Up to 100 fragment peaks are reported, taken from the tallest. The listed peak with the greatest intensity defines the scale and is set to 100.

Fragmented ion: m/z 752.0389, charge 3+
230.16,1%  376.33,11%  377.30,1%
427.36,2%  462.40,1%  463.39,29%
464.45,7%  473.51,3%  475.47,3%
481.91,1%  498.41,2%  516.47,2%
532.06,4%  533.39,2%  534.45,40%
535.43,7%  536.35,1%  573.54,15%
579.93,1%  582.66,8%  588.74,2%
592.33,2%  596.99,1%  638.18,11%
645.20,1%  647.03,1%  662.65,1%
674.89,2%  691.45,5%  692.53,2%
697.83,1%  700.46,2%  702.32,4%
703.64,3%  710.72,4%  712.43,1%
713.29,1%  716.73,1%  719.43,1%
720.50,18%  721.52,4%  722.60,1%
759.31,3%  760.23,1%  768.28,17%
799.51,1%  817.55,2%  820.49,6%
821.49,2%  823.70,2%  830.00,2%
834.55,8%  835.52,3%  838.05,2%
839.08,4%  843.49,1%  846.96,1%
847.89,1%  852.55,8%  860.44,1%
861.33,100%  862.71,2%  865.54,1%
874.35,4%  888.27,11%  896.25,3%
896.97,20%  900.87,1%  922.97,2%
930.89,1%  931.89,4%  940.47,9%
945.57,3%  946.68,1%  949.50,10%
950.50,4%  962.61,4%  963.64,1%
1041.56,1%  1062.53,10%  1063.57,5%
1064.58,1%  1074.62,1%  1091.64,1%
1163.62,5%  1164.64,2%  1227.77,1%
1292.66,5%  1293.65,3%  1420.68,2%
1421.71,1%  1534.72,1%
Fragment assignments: y1 at 376.33; y2 at 463.39; y3 at 534.45; y4 at 720.50; y5 at 834.55; y6 at 962.61; y7 at 1091.64; b3 at 592.33; b4 at 691.45; b5 at 820.49; b6 at 949.50; b7 at 1062.53; b7(2+) at 532.06; b8 at 1163.62; b8(2+) at 582.66; b9 at 1292.66; b10 at 1420.68; b11 at 1534.72; b11(2+) at 768.28; b12(2+) at 861.33; y3-H2O at 516.47; y5-NH3 at 817.55; y6-NH3 at 945.57; b8-H2O(2+) at 573.54; b9-H2O(2+) at 638.18; y1 M+1 at 377.30; y2 M+1 at 464.45; y3 M+1 at 535.43; b4 M+1 at 692.53; y4 M+1 at 721.52; b5 M+1 at 821.49; y5 M+1 at 835.52; y6-NH3 M+1 at 946.68; b6 M+1 at 950.50; y6 M+1 at 963.64; b7 M+1 at 1063.57; b8 M+1 at 1164.64; b9 M+1 at 1293.65; b10 M+1 at 1421.71
Peptide: [+229.1629]-SC[+57.0215]DVEELTEQNWASK[+229.1629], 99%
Modifications: a TMT 6/10/11-plex tag on the N-terminus, carbamidomethylation on C2 and a TMT 6/10/11-plex tag on K15; Bond coverage: 12 of 14; Source protein: Thioredoxin domain-containing protein (PECAL_4P26310, A0A8J2SRH4); Taxon: Pelagomonas calceolata; Order not fixed by the main ion series: S1-D3

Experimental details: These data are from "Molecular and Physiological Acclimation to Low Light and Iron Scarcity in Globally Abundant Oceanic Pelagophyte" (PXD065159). The sample was obtained from Pelagomonas calceolata. Sample details: strain: CCMP1756; material: cells; medium: Aquil synthetic seawater; mixed conditions: iron replete, deplete and resupply at high and low light, day and night, plus pooled reference; fraction: 3. Protease for the digest: trypsin. For these measurements the instrument was LTQ Orbitrap Velos and fragmentation was done by CID. Fragment tolerance: 0.5 m/z.